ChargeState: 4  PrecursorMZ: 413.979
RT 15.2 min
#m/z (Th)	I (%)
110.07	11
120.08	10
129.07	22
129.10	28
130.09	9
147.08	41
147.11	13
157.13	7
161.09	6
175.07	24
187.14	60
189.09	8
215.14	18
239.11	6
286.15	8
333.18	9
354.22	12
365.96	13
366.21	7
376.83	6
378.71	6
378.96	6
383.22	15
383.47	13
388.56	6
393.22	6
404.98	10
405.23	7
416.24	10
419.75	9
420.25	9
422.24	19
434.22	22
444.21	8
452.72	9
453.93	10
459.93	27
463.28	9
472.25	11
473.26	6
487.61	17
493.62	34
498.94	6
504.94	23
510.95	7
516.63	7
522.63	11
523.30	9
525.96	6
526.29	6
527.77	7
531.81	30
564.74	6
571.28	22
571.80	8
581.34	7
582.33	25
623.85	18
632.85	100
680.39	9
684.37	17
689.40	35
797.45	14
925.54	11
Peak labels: 110.07 imm(H) | 129.10 y1-H2O | 130.09 y1-NH3 | 147.08 a2 | 147.11 y1 | 161.09 internal ST-CO | 175.07 b2 | 187.14 internal TL-CO | 189.09 internal ST | 215.14 internal TL | 239.11 internal TH | 286.15 y5(2+) | 333.18 y3 | 388.56 y10(3+) | 422.24 y11(3+) | 434.22 y4 | 459.93 y12(3+) | 463.28 y8(2+) | 493.62 y13(3+) | 522.63 y14(3+) | 531.81 y9(2+) | 571.28 y5 | 582.33 y10(2+) | 623.85 y11-H2O(2+) | 632.85 y11(2+) | 680.39 y12-H2O(2+) | 684.37 y6 | 689.40 y12(2+) | 797.45 y7 | 925.54 y8
Shortlist:
1. SSTLTTHKIIHTGEK (99%)
Modified residues: none | Elemental formula: C71H121N21O24 | Calculated monoisotopic mass: 1651.8893 Da | Share of listed intensity explained: 67% | Bonds covered: 13 of 14 | Stretches of unproven order: G13-E14

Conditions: Recorded for this sample: run type: standard. Ions fragmented via HCD. Sample: chemically synthesised peptides.